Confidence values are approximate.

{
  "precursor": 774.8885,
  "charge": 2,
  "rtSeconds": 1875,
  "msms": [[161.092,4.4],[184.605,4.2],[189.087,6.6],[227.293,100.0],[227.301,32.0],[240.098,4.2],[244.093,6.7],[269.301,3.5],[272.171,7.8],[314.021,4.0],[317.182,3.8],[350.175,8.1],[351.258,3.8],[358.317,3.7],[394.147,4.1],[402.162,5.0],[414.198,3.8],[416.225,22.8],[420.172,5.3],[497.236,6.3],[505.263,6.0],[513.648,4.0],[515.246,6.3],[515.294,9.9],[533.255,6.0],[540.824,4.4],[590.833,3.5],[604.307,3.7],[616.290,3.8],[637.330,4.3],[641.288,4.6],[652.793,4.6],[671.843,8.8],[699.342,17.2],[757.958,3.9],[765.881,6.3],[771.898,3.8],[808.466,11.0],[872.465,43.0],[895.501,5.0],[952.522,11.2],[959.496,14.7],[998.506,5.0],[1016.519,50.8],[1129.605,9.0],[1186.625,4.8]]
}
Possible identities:
- TSSSGLGSPM(ox)IVGSPR | more likely than not, 80%
- TSSSGLGSP(ox)MIVGSPR | less likely, 20%
Protein match: Myeloid-associated differentiation marker (MYADM, Q96S97) | Residues: 15-30 | Taxon: Homo sapiens | Neutral mass: 1547.762 Da
Identified fragments, taking the likeliest candidate: 1016.519 = y10 | 872.465 = y8 | 416.225 = y4 | 959.496 = y9 | 952.522 = y10-CH4SO | 808.466 = y8-CH4SO | 515.294 = y5 | 1129.605 = y11 | 671.843 = y14-H2O++ | 272.171 = y2 | 189.087 = b2 | 515.246 = b6-H2O | 765.881 = prec-H2O++ | 533.255 = b6 | 505.263 = a6 | 420.172 = b5 | 998.506 = y10-H2O | 895.501 = y9-CH4SO | 402.162 = b5-H2O | 1186.625 = y12 | 161.092 = a2 | 637.330 = y13++

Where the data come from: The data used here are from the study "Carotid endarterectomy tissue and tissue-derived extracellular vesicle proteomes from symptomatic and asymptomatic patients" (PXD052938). The specimen is from Homo sapiens. Cleavage enzyme: trypsin. Instrument: Orbitrap Exploris 480, HCD.